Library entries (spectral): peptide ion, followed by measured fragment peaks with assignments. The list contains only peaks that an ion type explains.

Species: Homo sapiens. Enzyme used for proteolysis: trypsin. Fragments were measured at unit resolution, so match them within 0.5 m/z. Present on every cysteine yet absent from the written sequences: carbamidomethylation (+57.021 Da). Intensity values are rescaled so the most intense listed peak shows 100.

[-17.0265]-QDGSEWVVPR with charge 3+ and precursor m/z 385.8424
255.08 15 y2-NH3
272.11 8 y2
329.10 100 y5²⁺
371.19 16 y3
442.20 88 b8²⁺
470.27 57 y4
686.36 21 b6
Match probability: 85%